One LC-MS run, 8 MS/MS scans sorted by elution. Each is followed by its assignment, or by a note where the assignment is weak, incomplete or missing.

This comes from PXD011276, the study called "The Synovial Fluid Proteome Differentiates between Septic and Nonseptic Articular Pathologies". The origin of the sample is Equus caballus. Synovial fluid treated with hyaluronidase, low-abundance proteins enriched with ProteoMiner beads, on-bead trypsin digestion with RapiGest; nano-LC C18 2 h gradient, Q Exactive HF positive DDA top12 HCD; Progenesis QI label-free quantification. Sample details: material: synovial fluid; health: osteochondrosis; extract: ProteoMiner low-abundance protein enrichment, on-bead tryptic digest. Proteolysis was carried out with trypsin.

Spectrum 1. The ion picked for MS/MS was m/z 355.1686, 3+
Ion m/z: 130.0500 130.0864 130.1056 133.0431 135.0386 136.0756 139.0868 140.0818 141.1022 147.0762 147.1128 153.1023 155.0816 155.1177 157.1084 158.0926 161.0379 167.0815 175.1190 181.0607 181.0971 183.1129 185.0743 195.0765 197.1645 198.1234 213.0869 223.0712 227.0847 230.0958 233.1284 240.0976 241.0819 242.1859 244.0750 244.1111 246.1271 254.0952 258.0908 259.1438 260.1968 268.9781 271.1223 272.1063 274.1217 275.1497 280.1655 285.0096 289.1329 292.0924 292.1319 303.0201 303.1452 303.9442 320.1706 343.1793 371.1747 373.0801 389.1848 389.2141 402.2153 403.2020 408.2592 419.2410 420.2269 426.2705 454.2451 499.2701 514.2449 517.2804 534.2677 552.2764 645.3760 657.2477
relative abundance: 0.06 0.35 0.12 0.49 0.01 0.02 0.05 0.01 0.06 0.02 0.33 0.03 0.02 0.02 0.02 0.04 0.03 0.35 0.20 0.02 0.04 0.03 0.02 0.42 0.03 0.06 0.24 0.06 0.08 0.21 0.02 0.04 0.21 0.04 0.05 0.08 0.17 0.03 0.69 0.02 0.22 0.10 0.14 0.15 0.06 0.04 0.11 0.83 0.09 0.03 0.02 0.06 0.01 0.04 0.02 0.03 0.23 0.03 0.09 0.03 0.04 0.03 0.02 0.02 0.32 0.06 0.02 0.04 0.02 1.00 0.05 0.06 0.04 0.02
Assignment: EEC[Carbamidomethyl]KPC[Carbamidomethyl]LK - high
Backbone bonds with an ion: 6 of 7
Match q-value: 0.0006
Measured neutral mass: 1062.484 Da
Peak identities:
ion	m/z
y1	147.1128
y2	260.1968
y3	420.2269
y4	517.2804
y4^2+	259.1438
y5	645.3760
y6^2+	403.2020
y1-17	130.0864
y2-18	242.1859
y3-18	402.2153
y4-18	499.2701
b2-18	241.0819
int. PC[Carbamidomethyl]L	371.1747
C(cam) immonium	133.0431

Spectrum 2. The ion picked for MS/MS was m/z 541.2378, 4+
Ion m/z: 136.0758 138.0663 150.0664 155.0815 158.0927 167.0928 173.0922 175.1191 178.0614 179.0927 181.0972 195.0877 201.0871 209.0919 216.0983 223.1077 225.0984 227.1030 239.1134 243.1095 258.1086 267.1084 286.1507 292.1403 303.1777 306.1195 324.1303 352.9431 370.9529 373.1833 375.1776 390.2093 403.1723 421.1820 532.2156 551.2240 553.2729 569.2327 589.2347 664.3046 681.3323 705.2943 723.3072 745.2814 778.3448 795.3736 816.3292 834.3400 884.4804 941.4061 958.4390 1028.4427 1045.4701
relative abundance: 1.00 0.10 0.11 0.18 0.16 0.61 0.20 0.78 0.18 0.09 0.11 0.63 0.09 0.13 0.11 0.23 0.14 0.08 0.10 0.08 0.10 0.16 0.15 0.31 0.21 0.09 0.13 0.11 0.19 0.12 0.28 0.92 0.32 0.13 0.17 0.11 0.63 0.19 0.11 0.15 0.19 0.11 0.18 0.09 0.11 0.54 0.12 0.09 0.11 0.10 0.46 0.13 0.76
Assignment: GAEPGHEGSTGHSYNQYSQR - fairly high
Backbone bonds with an ion: 9 of 19
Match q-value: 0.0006
Measured neutral mass: 2160.922 Da
Peak identities:
ion	m/z
y1	175.1191
y2	303.1777
y3	390.2093
y4	553.2729
y5	681.3323
y6	795.3736
y7	958.4390
y8	1045.4701
b3	258.1086
y1-17	158.0927
y2-17	286.1507
y3-17	373.1833
y5-17	664.3046
y6-17	778.3448
y7-17	941.4061
y8-17	1028.4427
int. PG	155.0815
int. GH-28	167.0928
int. AE-28	173.0922
int. GH	195.0877
int. AE	201.0871
int. EP-18	209.0919
int. SQ	216.0983
int. HS	225.0984
int. EP	227.1030
int. HE-28	239.1134
int. NQ	243.1095
int. HE	267.1084
int. PGH	292.1403
int. GHE-18	306.1195
int. GHE	324.1303
int. EPGH	421.1820
int. YNQY	569.2327
Y immonium	136.0758

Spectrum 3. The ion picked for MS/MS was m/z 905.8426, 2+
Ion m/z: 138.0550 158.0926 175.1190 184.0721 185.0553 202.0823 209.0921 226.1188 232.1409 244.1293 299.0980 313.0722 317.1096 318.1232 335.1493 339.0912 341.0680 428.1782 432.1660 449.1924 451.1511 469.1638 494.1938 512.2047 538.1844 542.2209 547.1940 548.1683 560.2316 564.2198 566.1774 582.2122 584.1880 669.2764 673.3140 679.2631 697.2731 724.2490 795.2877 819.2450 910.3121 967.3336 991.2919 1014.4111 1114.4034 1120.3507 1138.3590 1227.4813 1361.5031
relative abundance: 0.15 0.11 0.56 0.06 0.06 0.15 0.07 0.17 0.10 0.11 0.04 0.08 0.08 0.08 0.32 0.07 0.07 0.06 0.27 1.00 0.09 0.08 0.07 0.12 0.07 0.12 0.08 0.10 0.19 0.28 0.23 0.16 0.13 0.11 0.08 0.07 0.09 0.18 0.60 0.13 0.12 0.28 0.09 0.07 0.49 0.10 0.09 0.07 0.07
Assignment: NSDKDIFGDAC[Carbamidomethyl]DNC[Carbamidomethyl]R with an aluminium ion in place of three protons (+23.958 Da) (unlocalised) - fairly high
Measured neutral mass: 1809.671 Da
Peak identities:
ion	m/z
y1	175.1190
y2	335.1493
y3	449.1924
y4	564.2198
y5	724.2490
y6	795.2877
y7	910.3121
y8	967.3336
y9	1114.4034
y10	1227.4813
b2	202.0823
b3	341.0680
b4	469.1638
b5	584.1880
b6	697.2731
y1-17	158.0926
y2-17	318.1232
y3-17	432.1660
y4-17	547.1940
b2-18	184.0721
b2-17	185.0553
b4-18	451.1511
b5-18	566.1774
b6-18	679.2631
a3	313.0722
a6	669.2764
int. KD	244.1293

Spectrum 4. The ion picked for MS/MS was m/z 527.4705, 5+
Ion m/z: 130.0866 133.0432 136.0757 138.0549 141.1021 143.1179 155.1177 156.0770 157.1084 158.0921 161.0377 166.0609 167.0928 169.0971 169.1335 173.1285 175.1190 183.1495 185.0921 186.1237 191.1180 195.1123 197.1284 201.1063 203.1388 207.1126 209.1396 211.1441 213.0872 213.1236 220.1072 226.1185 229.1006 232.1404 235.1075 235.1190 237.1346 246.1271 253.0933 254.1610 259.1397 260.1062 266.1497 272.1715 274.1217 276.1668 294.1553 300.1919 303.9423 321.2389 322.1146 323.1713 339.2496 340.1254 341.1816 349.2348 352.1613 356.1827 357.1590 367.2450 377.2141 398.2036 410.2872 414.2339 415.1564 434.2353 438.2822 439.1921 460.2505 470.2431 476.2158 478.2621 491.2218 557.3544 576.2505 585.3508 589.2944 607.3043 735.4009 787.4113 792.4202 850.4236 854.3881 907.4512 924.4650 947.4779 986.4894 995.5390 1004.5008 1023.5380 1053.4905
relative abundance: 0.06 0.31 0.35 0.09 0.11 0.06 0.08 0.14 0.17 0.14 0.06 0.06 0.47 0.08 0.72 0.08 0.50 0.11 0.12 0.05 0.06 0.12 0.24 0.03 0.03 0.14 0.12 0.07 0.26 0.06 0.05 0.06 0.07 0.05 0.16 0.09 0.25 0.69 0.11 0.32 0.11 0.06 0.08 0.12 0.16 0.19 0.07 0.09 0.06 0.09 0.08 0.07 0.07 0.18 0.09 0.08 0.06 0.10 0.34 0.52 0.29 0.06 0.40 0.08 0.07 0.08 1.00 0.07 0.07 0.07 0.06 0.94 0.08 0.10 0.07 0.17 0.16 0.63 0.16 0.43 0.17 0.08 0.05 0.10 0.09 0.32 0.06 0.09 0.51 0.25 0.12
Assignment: RPIAFSDHVHPVC[Carbamidomethyl]LPDK[Carbamidomethyl]ETTTR - very low; RPIAFSDHVH[Carbamidomethyl]PVC[Carbamidomethyl]LPDKETTTR - very low; RPIAFSDHVHPVC[Carbamidomethyl]LPD[Carbamidomethyl]KETTTR - very low
Localization is not certain.
Measured neutral mass: 2632.316 Da
Peak identities for the first candidate:
ion	m/z
y1	175.1190
y2	276.1668
y3	377.2141
y4	478.2621
y5	607.3043
y6	792.4202
y7	907.4512
y8	1004.5008
b2	254.1610
b3	367.2450
b4	438.2822
b5	585.3508
b7	787.4113
b8	924.4650
b9	1023.5380
y1-18	157.1084
y1-17	158.0921
y2-17	259.1397
y4-18	460.2505
y5-18	589.2944
y8-18	986.4894
b2-17	237.1346
b3-18	349.2348
a3	339.2496
a4	410.2872
a5	557.3544
a9	995.5390
int. PV-28	169.1335
int. PI-28	183.1495
int. PD-28	185.0921
int. PV	197.1284
int. FS-28	207.1126
int. PI	211.1441
int. PD	213.0872
int. FS	235.1075
int. HP	235.1190
int. C[Carbamidomethyl]L-28	246.1271
int. DH	253.0933
int. VC[Carbamidomethyl]	260.1062
int. C[Carbamidomethyl]L	274.1217
int. SDH-18	322.1146
int. SDH	340.1254
int. DHV	352.1613
int. PVC[Carbamidomethyl]	357.1590
int. PDK[Carbamidomethyl]	398.2036
int. SDHV	439.1921
int. PVC[Carbamidomethyl]L	470.2431
C(cam) immonium	133.0432

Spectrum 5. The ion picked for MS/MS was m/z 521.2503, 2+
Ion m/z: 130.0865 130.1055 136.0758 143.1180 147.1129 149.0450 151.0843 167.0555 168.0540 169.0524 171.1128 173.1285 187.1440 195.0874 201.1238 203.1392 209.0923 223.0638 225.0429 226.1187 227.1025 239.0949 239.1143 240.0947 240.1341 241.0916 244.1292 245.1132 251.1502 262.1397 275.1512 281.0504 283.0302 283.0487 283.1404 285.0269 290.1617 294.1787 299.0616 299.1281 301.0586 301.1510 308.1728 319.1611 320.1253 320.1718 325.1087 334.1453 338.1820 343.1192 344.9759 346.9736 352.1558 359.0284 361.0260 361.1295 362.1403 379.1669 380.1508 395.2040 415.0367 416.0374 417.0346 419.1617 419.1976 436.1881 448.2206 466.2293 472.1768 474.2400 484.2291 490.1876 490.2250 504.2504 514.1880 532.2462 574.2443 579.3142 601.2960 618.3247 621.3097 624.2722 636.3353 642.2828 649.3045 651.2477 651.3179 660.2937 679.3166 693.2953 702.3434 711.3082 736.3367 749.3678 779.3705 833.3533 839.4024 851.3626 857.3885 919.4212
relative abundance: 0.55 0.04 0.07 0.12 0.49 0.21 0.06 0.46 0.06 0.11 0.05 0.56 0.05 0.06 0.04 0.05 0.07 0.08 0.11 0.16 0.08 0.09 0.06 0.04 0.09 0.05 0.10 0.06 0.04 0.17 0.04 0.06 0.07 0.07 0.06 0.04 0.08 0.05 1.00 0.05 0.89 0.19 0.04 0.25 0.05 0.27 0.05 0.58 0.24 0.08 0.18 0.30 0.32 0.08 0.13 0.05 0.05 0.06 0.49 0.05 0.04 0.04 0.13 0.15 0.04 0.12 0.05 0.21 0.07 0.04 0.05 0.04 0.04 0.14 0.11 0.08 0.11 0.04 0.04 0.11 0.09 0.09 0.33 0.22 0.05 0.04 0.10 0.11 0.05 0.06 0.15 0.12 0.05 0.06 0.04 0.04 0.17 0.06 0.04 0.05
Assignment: unknown
Measured neutral mass: 1040.486 Da

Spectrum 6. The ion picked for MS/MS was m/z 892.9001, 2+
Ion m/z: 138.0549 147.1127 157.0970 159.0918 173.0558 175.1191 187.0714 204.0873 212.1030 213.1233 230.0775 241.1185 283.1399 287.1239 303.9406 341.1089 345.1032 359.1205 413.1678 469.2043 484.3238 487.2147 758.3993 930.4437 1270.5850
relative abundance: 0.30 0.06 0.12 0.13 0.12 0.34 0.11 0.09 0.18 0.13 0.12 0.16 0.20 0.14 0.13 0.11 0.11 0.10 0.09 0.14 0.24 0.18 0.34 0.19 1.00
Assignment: ADGDGVPNEGDNC[Carbamidomethyl]PLVR - fairly high
Backbone bonds with an ion: 7 of 16
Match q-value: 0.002
Measured neutral mass: 1783.786 Da
Peak identities:
ion	m/z
y1	175.1191
y4	484.3238
y6	758.3993
y8	930.4437
y11	1270.5850
b2	187.0714
b4	359.1205
b4-18	341.1089
int. GV	157.0970
int. DG	173.0558
int. PN	212.1030
int. DN	230.0775
int. DGDG	345.1032

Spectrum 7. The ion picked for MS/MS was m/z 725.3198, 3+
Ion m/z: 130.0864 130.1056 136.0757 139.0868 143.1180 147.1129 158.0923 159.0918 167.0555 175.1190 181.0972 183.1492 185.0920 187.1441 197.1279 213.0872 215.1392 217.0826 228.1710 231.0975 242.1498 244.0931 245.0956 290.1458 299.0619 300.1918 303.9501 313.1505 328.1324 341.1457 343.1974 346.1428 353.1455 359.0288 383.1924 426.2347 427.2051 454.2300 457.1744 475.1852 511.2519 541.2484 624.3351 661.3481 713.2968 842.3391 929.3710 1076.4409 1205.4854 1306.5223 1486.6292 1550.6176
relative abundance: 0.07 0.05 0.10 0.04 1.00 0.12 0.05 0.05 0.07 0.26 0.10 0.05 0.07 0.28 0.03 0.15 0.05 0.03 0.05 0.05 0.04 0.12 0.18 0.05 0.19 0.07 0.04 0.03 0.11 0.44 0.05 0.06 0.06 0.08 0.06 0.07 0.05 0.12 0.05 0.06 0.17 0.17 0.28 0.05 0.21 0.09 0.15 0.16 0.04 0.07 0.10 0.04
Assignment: [Carbamidomethyl]-LPDQLPM[Oxidation]TEFSEGDNHDR - low; [Carbamidomethyl]-LPDQLP[Oxidation]MTEFSEGDNHDR - very low
Localization is not certain.
Measured neutral mass: 2172.938 Da
Peak identities for the first candidate:
ion	m/z
y1	175.1190
y2	290.1458
y3	427.2051
y4	541.2484
y6	713.2968
y7	842.3391
y8	929.3710
y9	1076.4409
y10	1205.4854
y11	1306.5223
y13	1550.6176
b3	383.1924
b4	511.2519
b5	624.3351
y1-17	158.0923
y13-64	1486.6292
a1	143.1180
int. PD-28	185.0920
int. PD	213.0872
int. SE	217.0826
int. TE	231.0975
int. QL	242.1498
int. DQ	244.0931
int. PM[Oxidation]	245.0956
int. PM[Oxidation]T-18	328.1324
int. PDQ	341.1457
int. PM[Oxidation]T	346.1428
int. PDQL	454.2300
int. PM[Oxidation]TE	475.1852

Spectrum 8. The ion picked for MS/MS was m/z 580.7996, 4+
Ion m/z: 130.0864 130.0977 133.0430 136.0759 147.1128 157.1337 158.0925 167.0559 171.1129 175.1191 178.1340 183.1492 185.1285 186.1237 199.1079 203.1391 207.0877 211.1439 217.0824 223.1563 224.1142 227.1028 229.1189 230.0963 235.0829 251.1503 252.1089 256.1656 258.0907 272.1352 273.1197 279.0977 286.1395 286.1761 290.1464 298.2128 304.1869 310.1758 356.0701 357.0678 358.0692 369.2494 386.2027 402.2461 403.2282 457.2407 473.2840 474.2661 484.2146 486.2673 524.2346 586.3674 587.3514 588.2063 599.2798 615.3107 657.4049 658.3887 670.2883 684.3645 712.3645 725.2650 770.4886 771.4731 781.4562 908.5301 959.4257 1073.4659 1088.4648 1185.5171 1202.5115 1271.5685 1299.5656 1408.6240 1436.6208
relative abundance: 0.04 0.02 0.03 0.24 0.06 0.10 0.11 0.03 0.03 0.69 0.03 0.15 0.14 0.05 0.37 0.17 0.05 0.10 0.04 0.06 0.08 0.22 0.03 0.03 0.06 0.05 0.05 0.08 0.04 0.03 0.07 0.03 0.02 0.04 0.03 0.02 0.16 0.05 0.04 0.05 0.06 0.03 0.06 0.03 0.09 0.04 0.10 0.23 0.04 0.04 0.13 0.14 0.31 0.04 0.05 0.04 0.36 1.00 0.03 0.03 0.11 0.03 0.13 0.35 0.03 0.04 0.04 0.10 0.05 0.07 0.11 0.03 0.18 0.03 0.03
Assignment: LPESERLPC[Carbamidomethyl]SENHLALALN[Deamidated]R - high
Backbone bonds with an ion: 10 of 19
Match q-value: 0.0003
Measured neutral mass: 2319.169 Da
Peak identities:
ion	m/z
y1	175.1191
y2	290.1464
y3	403.2282
y4	474.2661
y5	587.3514
y6	658.3887
y7	771.4731
y8	908.5301
b2	211.1439
b6	712.3645
y1-17	158.0925
y2-18	272.1352
y2-17	273.1197
y3-17	386.2027
y4-17	457.2407
a2	183.1492
a6	684.3645
int. LA-28	157.1337
int. LA	185.1285
int. PE-28	199.1079
int. ES	217.0824
int. HL-28	223.1563
int. NH-28	224.1142
int. PE	227.1028
int. LN[Deamidated]	229.1189
int. PC[Carbamidomethyl]-28	230.0963
int. HL	251.1503
int. NH	252.1089
int. ALA	256.1656
int. PC[Carbamidomethyl]	258.0907
int. LAL	298.2128
int. LALA	369.2494
int. SERL	486.2673
int. PC[Carbamidomethyl]SEN	588.2063
int. PESER	599.2798
int. PC[Carbamidomethyl]SENH	725.2650
C(cam) immonium	133.0430